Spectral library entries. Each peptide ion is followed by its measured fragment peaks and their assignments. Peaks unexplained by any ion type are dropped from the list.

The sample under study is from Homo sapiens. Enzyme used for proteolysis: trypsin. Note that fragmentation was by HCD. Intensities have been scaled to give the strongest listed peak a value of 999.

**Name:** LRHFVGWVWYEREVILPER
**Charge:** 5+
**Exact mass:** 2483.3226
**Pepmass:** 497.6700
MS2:
	995.5613 [94] [b8]
	986.5283 [26] [b15^2 isotope]
	986.0342 [19] [b15^2]
	967.5653 [42] [a8]
	929.4843 [261] [b14^2]
	896.4917 [169] [b7]
	879.9495 [407] [b13^2]
	868.4926 [52] [a7]
	815.9308 [38] [b12^2 isotope]
	815.4295 [27] [b12^2]
	745.3976 [80] [y11^2]
	710.4123 [151] [b6]
	653.3885 [79] [b5]
	652.3569 [307] [y10^2]
	635.3046 [23] [internal-WVWY]
	627.3878 [34] [y5]
	625.3947 [24] [a5]
	591.8277 [35] [b9^2 isotope]
	591.3222 [30] [b9^2]
	586.9694 [93] [b13^3]
	578.2557 [58] [internal-YERE]
	570.8258 [69] [y9^2]
	554.3221 [52] [b4]
	543.9549 [20] [b12^3]
	514.3027 [157] [y4]
	506.3038 [22] [y8^2]
	448.7497 [304] [b7^2]
	407.2528 [50] [b3]
	401.2158 [999] [y3]
	385.2203 [20] [internal-REV]
	384.1879 [77] [y3-17]
	383.2055 [29] [y3-18]
	355.7105 [23] [b6^2]
	327.1987 [19] [b5^2]
	304.1626 [90] [y2]
	287.1381 [26] [y2-17]
	277.6643 [18] [b4^2]
	270.1932 [28] [b2]
	253.1669 [25] [b2-17]
	244.1088 [31] [internal-GW]
	229.1195 [34] [internal-EV]
	227.1029 [32] [internal-PE]
	216.1141 [21] [internal-GW-28]
	201.1105 [124] [y3^2]
	199.1084 [26] [internal-PE-28]
	175.1196 [310] [y1]
	159.0922 [339] [immonium W]
	158.0933 [32] [y1-17]
	136.0763 [60] [immonium Y]
	120.0814 [50] [immonium F]
Match confidence: 0.90

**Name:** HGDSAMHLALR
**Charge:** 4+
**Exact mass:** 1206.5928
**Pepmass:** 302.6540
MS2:
	609.3798 [291] [y5]
	581.2194 [28] [b6-18]
	472.3226 [999] [y4]
	397.1459 [380] [b4]
	382.1907 [35] [internal-MHL]
	379.1349 [353] [b4-18]
	370.7158 [271] [y6^2]
	369.1498 [35] [a4]
	359.2374 [373] [y3]
	340.1426 [22] [internal-AMH]
	310.1136 [265] [b3]
	305.1942 [725] [y5^2]
	292.1028 [197] [b3-18]
	288.2039 [145] [y2]
	271.1755 [50] [y2-17]
	269.1060 [476] [internal-MH]
	251.1489 [97] [internal-HL]
	241.1104 [102] [internal-MH-28]
	195.0877 [240] [b2]
	185.1279 [30] [internal-LA]
	175.1184 [321] [y1]
	167.0923 [17] [a2]
	158.0920 [45] [y1-17]
	157.1330 [21] [internal-LA-28]
	112.0868 [23] [immonium R-17]
	110.0712 [683] [immonium H]
Match confidence: 0.99

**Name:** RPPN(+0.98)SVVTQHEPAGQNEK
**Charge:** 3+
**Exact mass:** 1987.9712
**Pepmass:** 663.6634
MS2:
	1246.6086 [77] [b11]
	1009.4688 [45] [y9]
	980.5152 [389] [b9]
	872.4040 [154] [y8]
	857.4172 [28] [b16^2]
	854.4025 [90] [y8-18]
	852.4642 [88] [b8]
	800.4056 [37] [b15^2]
	762.3648 [39] [y14^2]
	751.4169 [148] [b7]
	743.3703 [999] [y7]
	725.3599 [36] [y7-18]
	672.3358 [28] [b12^2]
	657.9877 [194] [precursor-17^3]
	657.6581 [113] [precursor-18^3]
	652.3397 [114] [b6]
	646.3144 [28] [y6]
	623.8139 [562] [b11^2]
	615.2982 [39] [b11-17^2]
	614.8095 [33] [b11-18^2]
	597.2617 [81] [internal-PAGQNE]
	575.2782 [77] [y5]
	559.2923 [311] [b10^2]
	557.2668 [28] [y5-18]
	550.2870 [40] [b10-18^2]
	505.2332 [95] [y9^2]
	466.2423 [217] [b4]
	426.7357 [44] [b8^2]
	417.7301 [32] [b8-18^2]
	390.2008 [37] [y3]
	372.1911 [33] [y7^2]
	333.2039 [69] [b3-18]
	267.1094 [80] [internal-HE]
	258.1459 [26] [y2-18]
	249.0980 [34] [internal-HE-18]
	244.0941 [26] [internal-NE]
	147.1132 [97] [y1]
	130.0867 [135] [y1-17]
	129.1026 [268] [y1-18]
Match confidence: 0.99